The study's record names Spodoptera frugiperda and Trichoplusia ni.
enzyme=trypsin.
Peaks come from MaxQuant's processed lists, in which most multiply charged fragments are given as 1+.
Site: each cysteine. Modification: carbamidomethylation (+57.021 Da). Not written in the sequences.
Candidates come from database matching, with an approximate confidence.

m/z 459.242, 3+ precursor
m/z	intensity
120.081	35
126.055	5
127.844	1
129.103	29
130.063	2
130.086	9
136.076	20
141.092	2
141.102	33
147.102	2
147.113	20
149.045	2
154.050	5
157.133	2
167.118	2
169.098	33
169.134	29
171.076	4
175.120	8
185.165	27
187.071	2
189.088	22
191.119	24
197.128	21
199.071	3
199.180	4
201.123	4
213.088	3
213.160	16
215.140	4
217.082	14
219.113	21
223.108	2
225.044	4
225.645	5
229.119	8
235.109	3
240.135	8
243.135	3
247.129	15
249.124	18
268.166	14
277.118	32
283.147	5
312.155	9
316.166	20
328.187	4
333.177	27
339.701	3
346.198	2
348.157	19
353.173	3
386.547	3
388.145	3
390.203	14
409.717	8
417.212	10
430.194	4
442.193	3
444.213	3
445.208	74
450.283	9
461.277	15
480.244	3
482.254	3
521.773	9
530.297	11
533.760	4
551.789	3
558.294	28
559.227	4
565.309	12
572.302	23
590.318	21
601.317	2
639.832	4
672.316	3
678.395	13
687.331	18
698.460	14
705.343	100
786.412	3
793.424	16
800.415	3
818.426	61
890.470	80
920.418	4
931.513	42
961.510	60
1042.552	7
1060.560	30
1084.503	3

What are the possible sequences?
* PAFEIIDEKGEK (confidence 0.99)

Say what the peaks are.
120.081 -> Imm-F, 129.103 -> y1-H2O+, 130.086 -> y1-NH3+, 141.102 -> a2+, 147.113 -> y1+, 169.098 -> b2+, 187.071 -> int GE, 191.119 -> int AF-CO, 201.123 -> int ID-CO, 215.140 -> int EI-CO, 219.113 -> int AF, 229.119 -> int ID, 243.135 -> int EI, 249.124 -> int FE-CO, 277.118 -> int FE, 316.166 -> b3+, 333.177 -> y3+, 348.157 -> int AFE, 353.173 -> y6++, 390.203 -> int FEI, 409.717 -> y7++, 417.212 -> a4+, 430.194 -> int DEKG, 444.213 -> int EKGE, 445.208 -> b4+, 461.277 -> y4+, 521.773 -> y9-H2O++, 530.297 -> a5+, 558.294 -> b5+, 572.302 -> y5-H2O+, 590.318 -> y5+, 639.832 -> y11++, 687.331 -> y6-H2O+, 705.343 -> y6+, 786.412 -> b7+, 800.415 -> y7-H2O+, 818.426 -> y7+, 931.513 -> y8+, 1042.552 -> y9-H2O+, 1060.560 -> y9+

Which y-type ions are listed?
y1, y3, y4, y5, y6, y7, y8, y9 and y11.

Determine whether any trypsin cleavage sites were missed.
1 missed, following K9.